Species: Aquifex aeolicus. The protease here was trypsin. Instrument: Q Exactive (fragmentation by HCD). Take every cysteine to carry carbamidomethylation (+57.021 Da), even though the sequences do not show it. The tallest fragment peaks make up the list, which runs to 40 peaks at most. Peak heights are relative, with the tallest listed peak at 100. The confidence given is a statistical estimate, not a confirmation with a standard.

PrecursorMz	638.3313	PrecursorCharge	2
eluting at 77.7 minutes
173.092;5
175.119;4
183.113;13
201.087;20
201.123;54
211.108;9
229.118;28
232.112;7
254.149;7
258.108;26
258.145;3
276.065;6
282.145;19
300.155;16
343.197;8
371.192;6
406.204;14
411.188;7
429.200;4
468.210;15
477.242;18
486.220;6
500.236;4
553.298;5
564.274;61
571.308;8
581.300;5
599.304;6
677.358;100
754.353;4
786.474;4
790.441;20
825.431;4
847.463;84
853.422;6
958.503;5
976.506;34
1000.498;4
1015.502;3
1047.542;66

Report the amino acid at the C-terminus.
Arginine, written R.

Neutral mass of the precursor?
It is 1274.648 Da, since (m/z − 1.00728) × 2 gives that value.

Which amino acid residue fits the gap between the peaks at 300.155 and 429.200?
The observed gap, 129.045, agrees with the residue mass of glutamate (E), 129.043.

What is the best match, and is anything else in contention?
{"EVAEGILSAGSSR": "99%"}

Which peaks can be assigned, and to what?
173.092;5 AE-CO internal
175.119;4 y1
183.113;13 ?
201.087;20 AE internal
201.123;54 a2
211.108;9 b2-H2O
229.118;28 b2
232.112;7 ?
254.149;7 ?
258.108;26 AEG internal
258.145;3 ?
276.065;6 ?
282.145;19 b3-H2O
300.155;16 b3
343.197;8 ?
371.192;6 AEGI internal
406.204;14 y4
411.188;7 b4-H2O
429.200;4 b4
468.210;15 b5-H2O
477.242;18 y5
486.220;6 b5
500.236;4 ?
553.298;5 ?
564.274;61 y6
571.308;8 a6
581.300;5 ?
599.304;6 b6
677.358;100 y7
754.353;4 ?
786.474;4 ?
790.441;20 y8
825.431;4 ?
847.463;84 y9
853.422;6 ?
958.503;5 y10-H2O
976.506;34 y10
1000.498;4 ?
1015.502;3 ?
1047.542;66 y11

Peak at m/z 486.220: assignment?
The peak at m/z 486.220 is the ion b5, which here means the first 5 residues (EVAEG), charge 1+.

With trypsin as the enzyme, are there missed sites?
No site was missed.

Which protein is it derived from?
Malate dehydrogenase 1 (mdh1, O67655), residues 322 to 334.

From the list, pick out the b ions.
b2, b3, b4, b5 and b6.